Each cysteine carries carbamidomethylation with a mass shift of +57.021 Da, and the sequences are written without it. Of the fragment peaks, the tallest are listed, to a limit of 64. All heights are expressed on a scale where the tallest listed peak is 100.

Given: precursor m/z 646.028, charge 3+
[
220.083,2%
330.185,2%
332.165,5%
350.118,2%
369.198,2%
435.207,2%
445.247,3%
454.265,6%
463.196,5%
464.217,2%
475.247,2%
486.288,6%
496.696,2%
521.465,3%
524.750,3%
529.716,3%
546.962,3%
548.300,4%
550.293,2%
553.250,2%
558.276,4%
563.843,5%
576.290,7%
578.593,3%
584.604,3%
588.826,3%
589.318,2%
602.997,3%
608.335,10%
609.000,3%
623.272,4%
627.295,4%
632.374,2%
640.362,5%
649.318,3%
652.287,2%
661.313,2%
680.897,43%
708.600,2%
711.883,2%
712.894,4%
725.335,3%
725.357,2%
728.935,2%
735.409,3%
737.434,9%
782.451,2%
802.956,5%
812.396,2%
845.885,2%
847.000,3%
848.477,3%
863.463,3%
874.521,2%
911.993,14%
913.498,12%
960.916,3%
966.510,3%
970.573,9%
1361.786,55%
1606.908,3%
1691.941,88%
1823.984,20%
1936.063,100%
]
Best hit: IMSMLPHRPPFLLIDR
Confidence: secure, 99%
Formula: C89H146N24O20S2
Bonds covered: 8 of 15
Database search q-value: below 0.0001
Source protein: Multifunctional fusion protein (fabZ, A0A1M5SPV4)
Residues: 328-343
Measured neutral mass: 1935.062 Da
Order taken from the database: P9-R16
Peak assignments:
[
220.083,2% [?]
330.185,2% [?]
332.165,5% [b3]
350.118,2% [internal MSM]
369.198,2% [?]
435.207,2% [a4]
445.247,3% [?]
454.265,6% [?]
463.196,5% [b4]
464.217,2% [?]
475.247,2% [b8-NH3++]
486.288,6% [?]
496.696,2% [?]
521.465,3% [?]
524.750,3% [?]
529.716,3% [?]
546.962,3% [?]
548.300,4% [?]
550.293,2% [?]
553.250,2% [?]
558.276,4% [b5-H2O]
563.843,5% [y9++]
576.290,7% [b5]
578.593,3% [?]
584.604,3% [?]
588.826,3% [?]
589.318,2% [?]
602.997,3% [?]
608.335,10% [y15+++]
609.000,3% [?]
623.272,4% [?]
627.295,4% [?]
632.374,2% [y10++]
640.362,5% [parent-NH3+++]
649.318,3% [?]
652.287,2% [?]
661.313,2% [?]
680.897,43% [y11++]
708.600,2% [?]
711.883,2% [?]
712.894,4% [?]
725.335,3% [?]
725.357,2% [?]
728.935,2% [y12-NH3++]
735.409,3% [?]
737.434,9% [y12++]
782.451,2% [?]
802.956,5% [y13++]
812.396,2% [?]
845.885,2% [?]
847.000,3% [?]
848.477,3% [?]
863.463,3% [?]
874.521,2% [?]
911.993,14% [y15++]
913.498,12% [?]
960.916,3% [?]
966.510,3% [b8]
970.573,9% [y8]
1361.786,55% [?]
1606.908,3% [?]
1691.941,88% [y14]
1823.984,20% [?]
1936.063,100% [parent]
]

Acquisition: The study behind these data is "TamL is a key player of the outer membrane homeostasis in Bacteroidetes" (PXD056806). Organism: Flavobacterium johnsoniae. Recorded for this sample: medium: CYE medium. Digestion protease: trypsin. The spectra were recorded on timsTOF Pro.